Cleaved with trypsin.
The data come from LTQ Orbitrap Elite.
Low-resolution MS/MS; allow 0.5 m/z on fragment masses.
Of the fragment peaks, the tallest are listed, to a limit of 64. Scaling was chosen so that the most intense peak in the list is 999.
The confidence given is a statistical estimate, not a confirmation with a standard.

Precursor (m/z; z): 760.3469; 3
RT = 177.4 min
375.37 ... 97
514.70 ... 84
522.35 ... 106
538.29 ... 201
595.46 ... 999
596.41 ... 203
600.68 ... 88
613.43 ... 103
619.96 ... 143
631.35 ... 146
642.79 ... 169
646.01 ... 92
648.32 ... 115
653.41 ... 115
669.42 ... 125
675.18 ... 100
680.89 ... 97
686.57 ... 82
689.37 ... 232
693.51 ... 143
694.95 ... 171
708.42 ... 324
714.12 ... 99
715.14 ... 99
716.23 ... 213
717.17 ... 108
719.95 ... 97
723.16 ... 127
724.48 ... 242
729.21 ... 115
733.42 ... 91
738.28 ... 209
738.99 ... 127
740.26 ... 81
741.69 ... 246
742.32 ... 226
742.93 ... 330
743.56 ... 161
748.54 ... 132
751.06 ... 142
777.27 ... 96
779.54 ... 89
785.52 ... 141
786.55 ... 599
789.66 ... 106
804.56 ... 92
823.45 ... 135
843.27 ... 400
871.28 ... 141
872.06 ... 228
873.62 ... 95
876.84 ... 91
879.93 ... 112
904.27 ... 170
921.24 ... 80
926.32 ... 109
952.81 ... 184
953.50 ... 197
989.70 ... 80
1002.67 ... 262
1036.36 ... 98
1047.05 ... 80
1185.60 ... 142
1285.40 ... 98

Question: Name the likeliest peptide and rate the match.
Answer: DAMGFFNDATDVTDALGYVTR
Chance of being right: 0.99

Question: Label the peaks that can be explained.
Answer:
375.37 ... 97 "y3+"
514.70 ... 84 "n/a"
522.35 ... 106 "b5+"
538.29 ... 201 "y4+"
595.46 ... 999 "y5+"
596.41 ... 203 "y5+ 13C"
600.68 ... 88 "n/a"
613.43 ... 103 "n/a"
619.96 ... 143 "n/a"
631.35 ... 146 "n/a"
642.79 ... 169 "b12++"
646.01 ... 92 "n/a"
648.32 ... 115 "n/a"
653.41 ... 115 "n/a"
669.42 ... 125 "b6+"
675.18 ... 100 "n/a"
680.89 ... 97 "n/a"
686.57 ... 82 "n/a"
689.37 ... 232 "n/a"
693.51 ... 143 "b13++"
694.95 ... 171 "n/a"
708.42 ... 324 "y6+"
714.12 ... 99 "n/a"
715.14 ... 99 "n/a"
716.23 ... 213 "n/a"
717.17 ... 108 "n/a"
719.95 ... 97 "n/a"
723.16 ... 127 "n/a"
724.48 ... 242 "n/a"
729.21 ... 115 "n/a"
733.42 ... 91 "n/a"
738.28 ... 209 "n/a"
738.99 ... 127 "n/a"
740.26 ... 81 "n/a"
741.69 ... 246 "n/a"
742.32 ... 226 "n/a"
742.93 ... 330 "n/a"
743.56 ... 161 "n/a"
748.54 ... 132 "n/a"
751.06 ... 142 "b14++"
777.27 ... 96 "n/a"
779.54 ... 89 "y7+"
785.52 ... 141 "n/a"
786.55 ... 599 "b15++"
789.66 ... 106 "n/a"
804.56 ... 92 "n/a"
823.45 ... 135 "n/a"
843.27 ... 400 "b16++"
871.28 ... 141 "n/a"
872.06 ... 228 "n/a"
873.62 ... 95 "n/a"
876.84 ... 91 "n/a"
879.93 ... 112 "n/a"
904.27 ... 170 "n/a"
921.24 ... 80 "n/a"
926.32 ... 109 "n/a"
952.81 ... 184 "n/a"
953.50 ... 197 "n/a"
989.70 ... 80 "n/a"
1002.67 ... 262 "b19++"
1036.36 ... 98 "n/a"
1047.05 ... 80 "y19++"
1185.60 ... 142 "b11+"
1285.40 ... 98 "n/a"

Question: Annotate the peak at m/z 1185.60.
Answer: m/z 1185.60 corresponds to b11+, i.e. the first 11 residues (DAMGFFNDATD), charge 1+.